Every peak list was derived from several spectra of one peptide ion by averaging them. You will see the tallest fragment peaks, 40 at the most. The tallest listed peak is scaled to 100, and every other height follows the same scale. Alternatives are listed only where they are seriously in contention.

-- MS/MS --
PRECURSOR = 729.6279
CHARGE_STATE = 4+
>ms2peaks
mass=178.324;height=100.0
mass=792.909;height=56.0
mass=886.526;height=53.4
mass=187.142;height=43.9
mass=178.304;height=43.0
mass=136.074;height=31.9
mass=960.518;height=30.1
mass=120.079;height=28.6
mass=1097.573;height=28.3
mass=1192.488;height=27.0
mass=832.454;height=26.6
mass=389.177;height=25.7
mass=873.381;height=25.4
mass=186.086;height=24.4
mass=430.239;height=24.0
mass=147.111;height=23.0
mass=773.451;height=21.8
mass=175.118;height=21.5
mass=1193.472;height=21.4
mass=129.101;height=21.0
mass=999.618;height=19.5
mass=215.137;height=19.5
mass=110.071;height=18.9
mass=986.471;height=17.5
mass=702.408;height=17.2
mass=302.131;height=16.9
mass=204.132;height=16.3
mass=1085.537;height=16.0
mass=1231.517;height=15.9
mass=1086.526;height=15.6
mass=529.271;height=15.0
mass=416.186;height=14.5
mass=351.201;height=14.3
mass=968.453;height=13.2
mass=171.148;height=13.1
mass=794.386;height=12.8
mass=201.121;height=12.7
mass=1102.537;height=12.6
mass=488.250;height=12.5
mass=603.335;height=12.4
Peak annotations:
110.07	immonium H
120.08	immonium F
136.07	immonium Y
175.12	y1
187.14	a2
215.14	b2
389.18	internal PYQ
430.24	y4
488.25	internal PYQV
792.91	y14 2+
832.45	y8
960.52	y9
1097.57	y10
Proposed peptides:
* TLTELTQTSGDALPYQVHQFAIAPASR (confidence 90%)
Modified residues: none
Calculated monoisotopic mass: 2914.4825 Da

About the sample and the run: Sample: Escherichia coli. The spectra were recorded with HCD fragmentation.